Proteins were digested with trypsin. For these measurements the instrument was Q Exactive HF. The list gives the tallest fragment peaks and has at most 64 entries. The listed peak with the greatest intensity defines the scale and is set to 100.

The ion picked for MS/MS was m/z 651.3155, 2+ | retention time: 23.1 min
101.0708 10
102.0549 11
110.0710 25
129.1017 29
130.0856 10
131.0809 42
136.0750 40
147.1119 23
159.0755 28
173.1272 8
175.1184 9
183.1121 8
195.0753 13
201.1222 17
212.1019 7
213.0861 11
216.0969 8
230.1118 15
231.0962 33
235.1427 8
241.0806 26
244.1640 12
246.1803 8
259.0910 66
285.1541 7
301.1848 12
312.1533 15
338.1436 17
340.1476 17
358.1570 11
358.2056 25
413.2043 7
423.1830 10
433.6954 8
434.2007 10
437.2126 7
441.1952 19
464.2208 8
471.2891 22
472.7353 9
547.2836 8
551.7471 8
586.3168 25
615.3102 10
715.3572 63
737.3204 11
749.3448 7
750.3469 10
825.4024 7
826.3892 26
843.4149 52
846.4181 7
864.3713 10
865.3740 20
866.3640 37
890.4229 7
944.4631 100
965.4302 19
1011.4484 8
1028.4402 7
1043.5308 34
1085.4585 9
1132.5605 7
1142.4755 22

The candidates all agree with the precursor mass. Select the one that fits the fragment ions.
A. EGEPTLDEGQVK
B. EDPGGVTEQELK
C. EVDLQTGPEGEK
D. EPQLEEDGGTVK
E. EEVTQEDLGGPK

E - EEVTQEDLGGPK. The number of matched b and y ions is 2 for A, 1 for B, 1 for C, 2 for D and 13 for E.

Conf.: secure
Assigned peaks: Q immonium 101.0708, a(1)+ 102.0549, y(1)-H2O+ 129.1017, y(1)-NH3+ 130.0856, y(1)+ 147.1119, internal-VT-CO 173.1272, internal-VT-H2O 183.1121, internal-VT 201.1222, internal-GGP 212.1019, internal-TQ 230.1118, a(2)+ 231.0962, b(2)-H2O+ 241.0806, y(2)+ 244.1640, b(2)+ 259.0910, y(3)+ 301.1848, b(3)-H2O+ 340.1476, b(3)+ 358.1570, y(4)+ 358.2056, y(8)-H2O++ 413.2043, b(4)-H2O+ 441.1952, y(9)-NH3++ 464.2208, y(5)+ 471.2891, y(9)++ 472.7353, y(6)+ 586.3168, y(7)+ 715.3572, y(8)-H2O+ 825.4024, y(8)-NH3+ 826.3892, y(8)+ 843.4149, y(9)+ 944.4631, y(10)+ 1043.5308